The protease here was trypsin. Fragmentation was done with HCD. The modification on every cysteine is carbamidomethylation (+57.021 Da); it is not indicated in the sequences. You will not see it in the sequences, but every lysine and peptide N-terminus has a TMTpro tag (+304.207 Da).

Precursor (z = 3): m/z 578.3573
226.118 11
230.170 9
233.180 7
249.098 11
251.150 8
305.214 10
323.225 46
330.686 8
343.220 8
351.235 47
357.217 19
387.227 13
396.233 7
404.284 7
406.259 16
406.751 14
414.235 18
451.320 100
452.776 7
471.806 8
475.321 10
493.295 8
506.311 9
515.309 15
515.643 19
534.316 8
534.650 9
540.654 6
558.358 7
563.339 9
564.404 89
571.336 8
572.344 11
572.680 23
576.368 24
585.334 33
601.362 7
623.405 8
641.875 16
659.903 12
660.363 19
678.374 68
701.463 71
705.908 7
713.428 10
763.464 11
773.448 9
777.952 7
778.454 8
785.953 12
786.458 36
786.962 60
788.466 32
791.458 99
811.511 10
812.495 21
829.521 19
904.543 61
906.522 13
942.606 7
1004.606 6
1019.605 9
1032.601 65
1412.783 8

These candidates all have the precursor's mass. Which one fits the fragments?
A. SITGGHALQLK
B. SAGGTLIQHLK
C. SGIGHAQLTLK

(B)

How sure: almost certain, 99%
Annotation: 451.320 = y1+, 791.458 = b6+, 564.404 = y2+, 701.463 = y3+, 678.374 = b5+, 1032.601 = b8+, 904.543 = b7+, 351.235 = y3++, 585.334 = b9++, 572.680 = precursor-NH3+++, 812.495 = y4-NH3+, 660.363 = b5-H2O+, 829.521 = y4+, 641.875 = b10++, 406.751 = y4-NH3++, 763.464 = a6+, 305.214 = tag ion, 811.511 = y4-H2O+, 773.448 = b6-H2O+, 251.150 = internal-HL, 471.806 = y5++, 942.606 = y5+, 1004.606 = a8+